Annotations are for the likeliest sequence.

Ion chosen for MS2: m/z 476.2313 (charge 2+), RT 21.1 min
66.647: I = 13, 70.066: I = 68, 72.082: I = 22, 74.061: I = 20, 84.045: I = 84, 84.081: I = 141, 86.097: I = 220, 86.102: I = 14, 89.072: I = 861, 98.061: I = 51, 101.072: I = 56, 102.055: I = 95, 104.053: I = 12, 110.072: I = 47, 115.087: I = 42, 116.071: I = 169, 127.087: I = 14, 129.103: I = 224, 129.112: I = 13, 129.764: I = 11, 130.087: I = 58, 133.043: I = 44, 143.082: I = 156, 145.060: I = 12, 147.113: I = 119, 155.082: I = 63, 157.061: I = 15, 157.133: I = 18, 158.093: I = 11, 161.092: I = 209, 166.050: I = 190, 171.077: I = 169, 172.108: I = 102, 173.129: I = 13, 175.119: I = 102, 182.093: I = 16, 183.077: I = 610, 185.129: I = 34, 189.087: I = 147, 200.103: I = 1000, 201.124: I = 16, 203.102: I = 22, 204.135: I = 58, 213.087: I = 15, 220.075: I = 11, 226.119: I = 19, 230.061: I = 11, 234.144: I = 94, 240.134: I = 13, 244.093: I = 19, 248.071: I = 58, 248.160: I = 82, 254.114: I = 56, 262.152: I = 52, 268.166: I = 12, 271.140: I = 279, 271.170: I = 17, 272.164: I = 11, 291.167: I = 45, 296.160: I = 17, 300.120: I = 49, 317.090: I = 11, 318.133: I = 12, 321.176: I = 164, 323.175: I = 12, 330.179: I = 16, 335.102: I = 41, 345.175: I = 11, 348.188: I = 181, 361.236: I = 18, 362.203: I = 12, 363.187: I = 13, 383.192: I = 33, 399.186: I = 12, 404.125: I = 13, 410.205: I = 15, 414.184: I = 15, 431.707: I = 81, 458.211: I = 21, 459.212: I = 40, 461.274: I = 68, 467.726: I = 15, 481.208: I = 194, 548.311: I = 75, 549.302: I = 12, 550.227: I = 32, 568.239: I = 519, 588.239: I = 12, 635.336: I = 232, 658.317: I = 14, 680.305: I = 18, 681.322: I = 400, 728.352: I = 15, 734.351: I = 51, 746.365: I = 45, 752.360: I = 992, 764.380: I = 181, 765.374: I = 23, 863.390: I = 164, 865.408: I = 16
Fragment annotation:
mz,ion
147.113,y1 +K
234.144,y2 +S
321.176,y3 +S
481.208,y4 +C(+57.02)
568.239,y5 +S
681.322,y6 +L
752.360,y7 +A
200.103,b2 +AQ
271.140,b3 +A
129.103,y1-18
130.087,y1-17
550.227,y5-18
734.351,y7-18
863.390,y8-17
431.707,y8-18^2
182.093,b2-18
183.077,b2-17
254.114,b3-17
172.108,a2
157.133,int. AL-28
173.129,int. LS-28
185.129,int. AL
201.124,int. LS
220.075,int. SC(+57.02)-28
230.061,int. SC(+57.02)-18
248.071,int. SC(+57.02)
317.090,int. SC(+57.02)S-18
335.102,int. SC(+57.02)S
84.045,Q-17 immonium
84.081,K-17 immonium
86.097,L/I immonium
101.072,Q immonium
133.043,C(cam) immonium
Interpretation: AQALSC(+57.02)SSK 99%
Modified residues: carbamidomethylation on C6
Formula: C37H66N12O15S
Precursor error: -1.1 ppm
Intensity explained: 59%
Backbone bonds with an ion: 7 of 8
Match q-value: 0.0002
From protein: EF-hand domain-containing protein D1 (Efhd1, Q9D4J1)
Position in protein: 197-205

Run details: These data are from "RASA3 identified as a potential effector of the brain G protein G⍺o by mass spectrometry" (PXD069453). The biological material was derived from Mus musculus. Sample conditions: material: whole brain lysate immunoprecipitate; treatment: anti-Gαo IP, GDP; dose: 100 µM nucleotide; extract: gel plug in-gel tryptic digest. The protein sample was treated with trypsin for digestion. Acquired on Q Exactive Plus.